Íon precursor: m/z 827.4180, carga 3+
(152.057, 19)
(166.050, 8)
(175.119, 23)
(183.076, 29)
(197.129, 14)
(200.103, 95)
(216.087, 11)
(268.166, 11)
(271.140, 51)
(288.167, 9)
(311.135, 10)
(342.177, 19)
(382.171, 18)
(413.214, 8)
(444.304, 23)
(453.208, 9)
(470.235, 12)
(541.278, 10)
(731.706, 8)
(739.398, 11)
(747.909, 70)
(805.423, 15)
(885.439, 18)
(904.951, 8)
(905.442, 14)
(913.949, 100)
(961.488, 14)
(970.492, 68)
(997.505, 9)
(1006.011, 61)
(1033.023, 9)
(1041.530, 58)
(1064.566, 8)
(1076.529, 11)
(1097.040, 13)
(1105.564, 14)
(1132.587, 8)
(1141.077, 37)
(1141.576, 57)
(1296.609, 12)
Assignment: AQAQAALGC(+57.02)DGGTVVHSVQADRLR
Assignment confidence: 99%
Competing matches: none found
Share of listed intensity explained: 86%
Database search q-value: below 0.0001
Neutral mass: 2479.232 Da
Assigned peaks: 175.119 = y1, 183.076 = b2-NH3, 200.103 = b2, 271.140 = b3, 342.177 = int AQAA, 382.171 = b4-NH3, 444.304 = y3, 453.208 = b5-NH3, 470.235 = b5, 541.278 = b6, 739.398 = y14-NH3²⁺, 747.909 = y14²⁺, 805.423 = y15²⁺, 885.439 = y16²⁺, 904.951 = y17-H2O²⁺, 905.442 = y17-NH3²⁺, 913.949 = y17²⁺, 961.488 = y18-H2O²⁺, 970.492 = y18²⁺, 997.505 = y19-NH3²⁺, 1006.011 = y19²⁺, 1033.023 = y20-NH3²⁺, 1041.530 = y20²⁺, 1064.566 = y9-NH3, 1105.564 = y21²⁺, 1141.077 = y22²⁺, 1141.576 = y22²⁺+i

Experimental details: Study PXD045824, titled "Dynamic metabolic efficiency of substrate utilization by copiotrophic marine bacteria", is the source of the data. Species in the dataset: Alteromonas macleodii and Ruegeria pomeroyi DSS-3. Experimental condition: strain: DSS-3; material: cells; medium: glucose + acetate. Peptides were produced with trypsin as the protease. Analysis was carried out on Orbitrap Fusion.